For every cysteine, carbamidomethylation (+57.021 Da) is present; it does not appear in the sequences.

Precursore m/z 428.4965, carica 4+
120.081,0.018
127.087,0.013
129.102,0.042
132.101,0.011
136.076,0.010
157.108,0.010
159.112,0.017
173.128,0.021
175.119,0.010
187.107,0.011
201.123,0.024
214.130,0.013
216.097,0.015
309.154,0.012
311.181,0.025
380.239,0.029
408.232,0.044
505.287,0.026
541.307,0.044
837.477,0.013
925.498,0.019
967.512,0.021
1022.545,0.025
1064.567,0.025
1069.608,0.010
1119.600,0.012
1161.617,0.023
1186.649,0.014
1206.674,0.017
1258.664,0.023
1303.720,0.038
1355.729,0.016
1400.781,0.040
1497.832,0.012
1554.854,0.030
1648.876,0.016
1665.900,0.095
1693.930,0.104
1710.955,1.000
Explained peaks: 187.107 [y2 +AP], 1206.674 [y12], 1303.720 [y13 +P], 1400.781 [y14 +P], 1497.832 [y15 +P], 1554.854 [y16 +G], 214.130 [b2 +RG], 311.181 [b3 +P], 408.232 [b4 +P], 505.287 [b5 +P], 541.307 [y5-NH3], 380.239 [a4], 1710.955 [parent]
Proposed sequence: RGPPPRSGGPPPKRSAP [90%]
Modifications: none
Matched intensity: 68%
Protein: RNA-binding motif protein, X chromosome (Rbmx, Q9WV02)
Protein positions: 151-167
Taxon: Mus musculus

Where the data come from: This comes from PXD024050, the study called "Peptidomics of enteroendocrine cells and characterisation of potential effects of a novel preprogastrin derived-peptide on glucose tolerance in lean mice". The sample derives from Mus musculus. Peptides analyzed as is, no protease digest. Instrument of acquisition: Q Exactive.